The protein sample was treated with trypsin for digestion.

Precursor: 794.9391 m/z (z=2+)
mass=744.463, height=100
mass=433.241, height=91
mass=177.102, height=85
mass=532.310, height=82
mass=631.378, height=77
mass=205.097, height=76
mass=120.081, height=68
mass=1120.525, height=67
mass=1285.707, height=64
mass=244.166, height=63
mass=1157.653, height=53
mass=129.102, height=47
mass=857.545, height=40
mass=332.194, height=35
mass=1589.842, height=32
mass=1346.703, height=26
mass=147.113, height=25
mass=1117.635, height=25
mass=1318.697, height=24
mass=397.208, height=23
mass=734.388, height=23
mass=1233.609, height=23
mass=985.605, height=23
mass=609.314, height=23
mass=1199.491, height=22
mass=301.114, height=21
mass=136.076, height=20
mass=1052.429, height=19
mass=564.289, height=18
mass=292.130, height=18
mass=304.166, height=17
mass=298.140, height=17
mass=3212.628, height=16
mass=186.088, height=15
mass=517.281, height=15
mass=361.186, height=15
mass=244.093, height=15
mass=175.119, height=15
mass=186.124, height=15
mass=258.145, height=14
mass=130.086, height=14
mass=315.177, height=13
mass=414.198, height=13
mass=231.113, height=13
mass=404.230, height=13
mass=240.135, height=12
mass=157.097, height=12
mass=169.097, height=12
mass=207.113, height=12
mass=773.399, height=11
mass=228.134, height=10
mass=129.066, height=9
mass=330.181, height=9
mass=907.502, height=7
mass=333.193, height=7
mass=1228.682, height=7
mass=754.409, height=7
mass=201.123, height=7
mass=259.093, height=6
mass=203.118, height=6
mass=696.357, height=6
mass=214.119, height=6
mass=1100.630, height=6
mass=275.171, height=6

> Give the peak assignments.
147.113 (y1) | 275.171 (y2) | 332.194 (y3) | 433.241 (y4) | 532.310 (y5) | 631.378 (y6) | 744.463 (y7) | 857.545 (y8) | 985.605 (y9) | 1100.630 (y10) | 1157.653 (y11) | 1228.682 (y12) | 1285.707 (y13) | 205.097 (b2) | 304.166 (b3) | 361.186 (b4) | 129.102 (y1-H2O) | 130.086 (y1-NH3) | 258.145 (y2-NH3) | 177.102 (a2) | 333.193 (a4) | 129.066 (internal GA) | 157.097 (internal VG) | 186.088 (internal GQ) | 201.123 (internal VT) | 228.134 (internal VGA) | 244.093 (internal DQ) | 301.114 (internal GDQ) | 414.198 (internal GDQI) | 120.081 (imm(F))

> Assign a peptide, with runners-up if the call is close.
#1 GFVGAGDQIIVVTGQK: near certain, 99%

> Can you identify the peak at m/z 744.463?
The identity of the m/z 744.463 peak is y7: the last 7 residues (IVVTGQK), charge 1+.

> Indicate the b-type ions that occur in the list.
b2, b3 and b4.

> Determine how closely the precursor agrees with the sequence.
Using the theoretical m/z of 794.9383, one obtains an error of +1.0 ppm.

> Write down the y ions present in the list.
y1, y2, y3, y4, y5, y6, y7, y8, y9, y10, y11, y12 and y13.